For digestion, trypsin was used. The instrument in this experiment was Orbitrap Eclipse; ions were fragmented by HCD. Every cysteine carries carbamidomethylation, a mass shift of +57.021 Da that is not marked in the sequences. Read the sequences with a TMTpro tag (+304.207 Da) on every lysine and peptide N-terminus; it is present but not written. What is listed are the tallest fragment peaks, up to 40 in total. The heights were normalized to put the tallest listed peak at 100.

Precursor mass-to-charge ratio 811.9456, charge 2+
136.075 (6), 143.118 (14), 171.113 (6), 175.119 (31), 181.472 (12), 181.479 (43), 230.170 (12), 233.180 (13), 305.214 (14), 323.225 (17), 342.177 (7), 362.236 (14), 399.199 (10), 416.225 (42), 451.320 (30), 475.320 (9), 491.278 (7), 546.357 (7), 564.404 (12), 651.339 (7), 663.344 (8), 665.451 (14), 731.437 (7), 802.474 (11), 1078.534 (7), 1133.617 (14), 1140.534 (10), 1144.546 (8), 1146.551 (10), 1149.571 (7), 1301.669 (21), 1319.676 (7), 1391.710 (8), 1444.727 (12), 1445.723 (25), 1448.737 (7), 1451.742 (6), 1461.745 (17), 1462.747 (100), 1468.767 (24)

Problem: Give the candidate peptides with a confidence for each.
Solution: GLAGQALYEGPSR
Reliability: very strong
Runners-up: none found

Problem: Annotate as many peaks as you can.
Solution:
y1	175.119
y4	416.225
b1	362.236
b2	475.320
b3	546.357
b5	731.437
b6	802.474
y3-17	342.177
y4-17	399.199
imm(Y)	136.075
cleaved tag	305.214

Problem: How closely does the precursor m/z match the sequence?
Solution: Calc. m/z 811.9447, error +1.1 ppm.

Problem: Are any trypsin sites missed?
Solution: No missed sites.

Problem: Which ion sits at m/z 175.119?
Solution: The peak at m/z 175.119 belongs to y1, i.e. the last residue (R), charge 1+.

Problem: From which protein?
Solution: Potassium channel subfamily T member 1 (Kcnt1, Q6ZPR4, Mus musculus), residues 614 to 626.